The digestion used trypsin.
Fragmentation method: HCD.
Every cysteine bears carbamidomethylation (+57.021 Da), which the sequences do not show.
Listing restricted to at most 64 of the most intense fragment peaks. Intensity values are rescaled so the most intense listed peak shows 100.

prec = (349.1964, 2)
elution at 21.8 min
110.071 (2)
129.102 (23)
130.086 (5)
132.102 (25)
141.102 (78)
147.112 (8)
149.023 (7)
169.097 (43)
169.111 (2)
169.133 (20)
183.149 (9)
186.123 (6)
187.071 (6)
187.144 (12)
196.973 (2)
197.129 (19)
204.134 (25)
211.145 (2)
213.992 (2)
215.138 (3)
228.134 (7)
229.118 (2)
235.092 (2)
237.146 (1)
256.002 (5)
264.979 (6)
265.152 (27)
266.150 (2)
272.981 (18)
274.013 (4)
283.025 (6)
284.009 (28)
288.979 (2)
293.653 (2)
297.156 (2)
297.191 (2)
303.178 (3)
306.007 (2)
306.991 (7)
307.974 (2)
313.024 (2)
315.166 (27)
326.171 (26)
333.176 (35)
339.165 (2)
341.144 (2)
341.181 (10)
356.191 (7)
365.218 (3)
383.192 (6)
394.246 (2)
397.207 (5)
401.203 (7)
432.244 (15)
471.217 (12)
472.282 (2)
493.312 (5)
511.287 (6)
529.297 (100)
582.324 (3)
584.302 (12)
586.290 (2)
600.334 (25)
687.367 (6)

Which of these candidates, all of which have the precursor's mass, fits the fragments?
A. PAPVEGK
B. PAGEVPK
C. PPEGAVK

PAPVEGK, candidate A.

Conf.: 0.99
Peak identities: y5 (529.297), a2 (141.102), b2 (169.097), y3 (333.176), y3-H2O (315.166), y5++ (265.152), internal PVE (326.171), y2 (204.134), y6 (600.334), y1-H2O (129.102), internal PV-CO (169.133), internal PV (197.129), y4 (432.244), y1 (147.112), internal PVEG (383.192), y2-H2O (186.123), y5-H2O (511.287), internal EG (187.071), y1-NH3 (130.086), internal APVE (397.207), y6-H2O (582.324), b4 (365.218), internal VE (229.118), b3 (266.150)